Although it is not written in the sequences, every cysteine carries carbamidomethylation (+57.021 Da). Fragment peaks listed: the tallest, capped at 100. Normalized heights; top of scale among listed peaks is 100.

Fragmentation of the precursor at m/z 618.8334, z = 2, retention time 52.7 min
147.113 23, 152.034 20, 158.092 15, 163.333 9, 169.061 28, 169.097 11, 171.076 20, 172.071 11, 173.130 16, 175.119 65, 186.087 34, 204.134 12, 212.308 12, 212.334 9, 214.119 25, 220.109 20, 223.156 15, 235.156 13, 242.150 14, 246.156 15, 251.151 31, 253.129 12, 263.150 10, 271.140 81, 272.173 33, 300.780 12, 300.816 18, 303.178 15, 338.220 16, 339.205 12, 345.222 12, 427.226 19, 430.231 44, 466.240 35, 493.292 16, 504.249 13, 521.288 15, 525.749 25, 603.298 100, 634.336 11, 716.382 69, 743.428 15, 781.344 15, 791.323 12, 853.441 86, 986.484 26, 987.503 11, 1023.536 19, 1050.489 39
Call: VNGIHLHYQR, firm
Formula: C55H85N19O14; Theoretical neutral mass: 1235.6523 Da; Cleavages seen: 8 of 9; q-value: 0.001; Organism: Rattus norvegicus; Neutral mass: 1235.652 Da; Peptide ends: one end was not made by the enzyme; Stretches of unproven order: V1-N2
Fragment assignments:
- y1-NH3, 158.092
- internal NG, 172.071
- y1, 175.119
- b2, 214.119
- internal IH-CO, 223.156
- internal IH, 251.151
- b3-H2O, 253.129
- b3, 271.140
- y2, 303.178
- y6++, 427.226
- y3, 466.240
- b5, 521.288
- y4, 603.298
- y5, 716.382
- y6, 853.441

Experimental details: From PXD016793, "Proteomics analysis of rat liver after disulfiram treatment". Organism of origin: Rattus norvegicus. Recorded for this sample: strain: Sprague-Dawley; material: liver; treatment: disulfiram; dose: 100 mg/kg body weight; medium: standard diet; time: 12 weeks. The digestion used trypsin. The mass spectrometer used was Q Exactive, with HCD as the fragmentation method.